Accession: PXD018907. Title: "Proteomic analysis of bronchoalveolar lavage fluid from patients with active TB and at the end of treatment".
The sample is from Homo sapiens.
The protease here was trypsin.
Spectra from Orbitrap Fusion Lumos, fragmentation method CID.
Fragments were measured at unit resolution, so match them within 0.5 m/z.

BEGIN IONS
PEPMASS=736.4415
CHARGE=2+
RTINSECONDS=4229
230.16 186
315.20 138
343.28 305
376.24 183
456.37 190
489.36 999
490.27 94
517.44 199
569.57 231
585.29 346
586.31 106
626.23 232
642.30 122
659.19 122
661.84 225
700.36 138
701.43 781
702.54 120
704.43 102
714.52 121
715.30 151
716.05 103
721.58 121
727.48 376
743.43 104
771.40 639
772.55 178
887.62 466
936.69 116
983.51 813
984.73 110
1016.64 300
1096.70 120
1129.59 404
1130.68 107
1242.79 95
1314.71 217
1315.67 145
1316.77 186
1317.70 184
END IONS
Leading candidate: [+229.1629]-IIEGEPN[+0.9840]LK[+229.1629] 99%
Mods: a TMT 6/10/11-plex tag on the N-terminus, deamidation on N7 and a TMT 6/10/11-plex tag on K9; Calculated mass: 1470.8699 Da; Precursor error: -1.0 ppm; Matched intensity: 70%; Source protein: Polymeric immunoglobulin receptor (PIGR, P01833); Observed mass: 1470.868 Da
Labelled peaks: a1 at 315.20; b1 at 343.28; y1 at 376.24; b2 at 456.37; y2 at 489.36; y2 M+1 at 490.27; b3 at 585.29; b3 M+1 at 586.31; b4 at 642.30; y4 at 701.43; y4 M+1 at 702.54; p-H2O^2 at 727.48; a5 at 743.43; b5 at 771.40; b5 M+1 at 772.55; y6 at 887.62; b7 at 983.51; y7 at 1016.64; b8 at 1096.70; y8 at 1129.59; y8 M+1 at 1130.68